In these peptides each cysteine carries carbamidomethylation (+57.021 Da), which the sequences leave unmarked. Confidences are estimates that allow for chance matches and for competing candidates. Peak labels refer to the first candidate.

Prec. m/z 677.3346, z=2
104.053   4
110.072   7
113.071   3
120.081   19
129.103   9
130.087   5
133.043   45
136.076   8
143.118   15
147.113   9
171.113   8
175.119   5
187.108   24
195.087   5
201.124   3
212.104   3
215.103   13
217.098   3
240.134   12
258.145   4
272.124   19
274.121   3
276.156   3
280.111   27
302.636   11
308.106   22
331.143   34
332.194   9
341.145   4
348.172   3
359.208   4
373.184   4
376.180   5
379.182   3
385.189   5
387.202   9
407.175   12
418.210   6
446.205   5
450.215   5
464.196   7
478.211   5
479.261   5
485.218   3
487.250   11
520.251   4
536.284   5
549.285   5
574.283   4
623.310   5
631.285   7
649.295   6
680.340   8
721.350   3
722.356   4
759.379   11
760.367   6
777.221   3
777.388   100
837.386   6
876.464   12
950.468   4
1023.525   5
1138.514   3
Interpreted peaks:
147.113	y1
332.194	y3
479.261	y4
536.284	y5
623.310	y6
680.340	y7
777.388	y8
876.464	y9
1023.525	y10
171.113	b2
331.143	b3
478.211	b4
129.103	y1-H2O
130.087	y1-NH3
258.145	y2-NH3
759.379	y8-H2O
760.367	y8-NH3
143.118	a2
450.215	a4
274.121	internal IC
280.111	internal CF-CO
308.106	internal CF
407.175	internal CFV
446.205	internal PGSGF
120.081	immonium F
133.043	immonium C(cam)
Peptide call: GICFVPGSGFGQK (99%)
Modifications: only the fixed ones
Formula: C61H92N16O17S
Intensity explained: 62%
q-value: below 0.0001
Taxon: Echinococcus multilocularis
Neutral mass: 1352.655 Da
Order not fixed by the main ion series: G1-I2, G11-Q12
Probably co-isolated: DVGMLDFSPNEK, 2+, precursor 676.31. Ions: b2 215.103, b3 272.124, y2 276.156, y4 487.250, y5 574.283, y6 721.350

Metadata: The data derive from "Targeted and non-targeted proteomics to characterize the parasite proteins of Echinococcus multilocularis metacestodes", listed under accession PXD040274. Sample: Echinococcus multilocularis. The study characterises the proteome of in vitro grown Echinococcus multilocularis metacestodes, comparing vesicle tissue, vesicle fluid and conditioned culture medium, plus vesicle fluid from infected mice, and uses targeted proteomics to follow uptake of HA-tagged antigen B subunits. For digestion, trypsin was used. Peptide fragmentation: HCD.